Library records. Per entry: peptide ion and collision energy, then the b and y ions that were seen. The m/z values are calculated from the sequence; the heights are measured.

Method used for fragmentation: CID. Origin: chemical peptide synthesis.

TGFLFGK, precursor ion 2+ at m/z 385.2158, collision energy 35
147.113=20 = y1
159.076=350 = b2
204.134=120 = y2
306.145=500 = b3
334.692=20 = y6^2
351.203=340 = y3
419.229=90 = b4
464.287=699 = y4
566.297=50 = b5
611.355=999 = y5
623.319=20 = b6
668.377=300 = y6

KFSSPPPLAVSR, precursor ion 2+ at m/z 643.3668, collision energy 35
262.151=10 = y2
276.171=80 = b2
321.700=10 = y6^2
361.219=20 = y3
363.203=50 = b3
370.227=40 = y7^2
371.200=20 = b7^2
418.753=130 = y8^2
432.257=120 = y4
450.235=110 = b4
462.269=20 = y9^2
463.261=10 = b9^2
512.795=20 = b10^2
545.341=10 = y5
547.287=40 = b5
579.319=20 = y11^2
739.446=200 = y7
836.499=999 = y8
923.531=230 = y9
925.514=30 = b9
1010.563=519 = y10
1024.583=20 = b10
1111.615=10 = b11
1157.631=280 = y11

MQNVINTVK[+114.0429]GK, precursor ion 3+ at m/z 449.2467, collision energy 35
147.113=40 = y1
204.134=120 = y2
223.640=20 = y3^2
260.106=120 = b2
273.174=50 = y4^2
323.698=80 = y5^2
374.149=60 = b3
380.719=250 = y6^2
437.261=999 = y7^2
446.272=50 = y3
473.218=549 = b4
486.795=30 = y8^2
543.817=120 = y9^2
545.341=300 = y4
571.803=40 = b9^2
586.302=230 = b5
600.314=50 = b10^2
607.846=70 = y10^2
646.388=180 = y5
700.345=110 = b6
760.431=190 = y6
801.392=120 = b7

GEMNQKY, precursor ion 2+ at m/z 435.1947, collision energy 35
182.081=587 = y1
187.071=412 = b2
276.642=21 = y4^2
310.176=165 = y2
318.112=124 = b3
342.163=412 = y5^2
344.658=124 = b6^2
406.684=51 = y6^2
552.278=577 = y4
560.213=258 = b5
683.318=999 = y5
688.308=598 = b6

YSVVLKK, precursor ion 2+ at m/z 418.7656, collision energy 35
147.113=100 = y1
251.103=360 = b2
275.208=70 = y2
293.718=60 = y5^2
337.234=70 = y6^2
350.171=70 = b3
388.292=280 = y3
449.239=70 = b4
487.360=589 = y4
562.324=50 = b5
586.429=999 = y5
673.461=460 = y6
690.419=50 = b6

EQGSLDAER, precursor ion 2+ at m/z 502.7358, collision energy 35
175.119=190 = y1
258.108=50 = b2
302.158=20 = y5^2
304.162=240 = y2
315.130=10 = b3
345.674=30 = y6^2
374.185=70 = y7^2
375.199=330 = y3
402.162=50 = b4
438.215=60 = y8^2
490.226=999 = y4
515.246=10 = b5
603.310=659 = y5
630.273=30 = b6
690.342=120 = y6
747.363=410 = y7
830.353=40 = b8
875.422=20 = y8

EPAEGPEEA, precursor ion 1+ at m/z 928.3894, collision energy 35
298.140=22 = b3
427.182=270 = b4
445.193=651 = y4
484.204=359 = b5
502.214=719 = y5
581.257=34 = b6
631.257=999 = y6
702.294=573 = y7
710.299=157 = b7
799.347=67 = y8
839.342=786 = b8

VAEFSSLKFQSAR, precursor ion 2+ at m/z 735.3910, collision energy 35
246.156=20 = y2
300.155=130 = b3
333.188=130 = y3
425.251=20 = y7^2
447.224=60 = b4
461.247=230 = y4
468.767=30 = y8^2
512.283=120 = y9^2
534.256=30 = b5
569.301=40 = b10^2
585.817=799 = y10^2
608.315=999 = y5
621.288=30 = b6
650.338=619 = y11^2
685.857=450 = y12^2
849.494=350 = y7
862.467=30 = b8
936.526=549 = y8
1009.535=130 = b9
1023.558=589 = y9
1137.594=90 = b10
1170.627=210 = y10
1224.626=10 = b11
1295.663=40 = b12
1299.669=90 = y11

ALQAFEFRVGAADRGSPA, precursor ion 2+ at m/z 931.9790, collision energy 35
313.187=40 = b3
384.224=30 = b4
401.196=20 = y9^2
487.262=579 = y5
528.781=20 = y11^2
531.293=30 = b5
531.790=20 = b9^2
602.289=669 = y6
631.338=10 = b12^2
660.335=40 = b6
666.836=20 = y13^2
673.326=60 = y7
740.371=60 = y14^2
744.363=80 = y8
766.902=430 = b14^2
775.889=110 = y15^2
795.413=90 = b15^2
801.385=350 = y9
807.404=40 = b7
838.929=320 = b16^2
839.918=50 = y16^2
887.455=310 = b17^2
896.460=759 = y17^2
900.453=320 = y10
963.505=160 = b8
1062.573=100 = b9
1119.595=50 = b10
1190.632=70 = b11
1203.623=50 = y12
1261.669=70 = b12
1332.666=10 = y13
1376.696=999 = b13

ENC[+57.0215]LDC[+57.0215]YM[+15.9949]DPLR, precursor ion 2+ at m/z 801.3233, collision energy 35
288.203=20 = y2
385.256=440 = y3
404.123=50 = b3
485.710=10 = y7^2
500.283=460 = y4
517.208=40 = b4
599.765=20 = y9^2
632.234=80 = b5
647.318=350 = y5
679.781=420 = y10^2
736.802=20 = y11^2
792.265=360 = b6
810.381=390 = y6
955.328=40 = b7
970.412=579 = y7
1085.439=999 = y8
1102.364=50 = b8
1198.523=210 = y9
1217.391=130 = b9
1358.554=60 = y10
1427.528=40 = b11

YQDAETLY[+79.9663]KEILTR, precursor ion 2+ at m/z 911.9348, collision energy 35
276.167=90 = y2
292.129=70 = b2
389.251=420 = y3
407.156=130 = b3
478.193=70 = b4
501.755=20 = y7^2
502.335=340 = y4
558.297=80 = y8^2
596.750=40 = b9^2
607.236=110 = b5
608.820=350 = y9^2
631.377=470 = y5
661.271=140 = b10^2
673.342=120 = y10^2
708.284=759 = b6
717.813=220 = b11^2
759.472=350 = y6
766.374=999 = y12^2
774.355=110 = b12^2
821.368=210 = b7
824.879=190 = b13^2
830.403=549 = y13^2
1002.502=949 = y7
1064.397=90 = b8
1115.586=470 = y8
1192.492=50 = b9
1216.634=779 = y9
1321.535=230 = b10
1345.676=120 = y10
1416.713=240 = y11
1434.619=270 = b11
1531.740=370 = y12
1547.703=150 = b12
1648.751=90 = b13
1659.799=10 = y13

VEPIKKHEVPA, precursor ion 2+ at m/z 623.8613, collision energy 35
187.108=100 = y2
229.118=20 = b2
286.176=20 = y3
416.756=120 = b7^2
509.806=999 = y9^2
530.811=170 = b9^2
552.278=60 = y5
574.327=140 = y10^2
579.338=40 = b10^2
680.373=30 = y6
695.445=40 = b6
808.468=30 = y7
832.504=160 = b7
921.552=10 = y8
961.547=40 = b8
1018.604=70 = y9
1060.615=440 = b9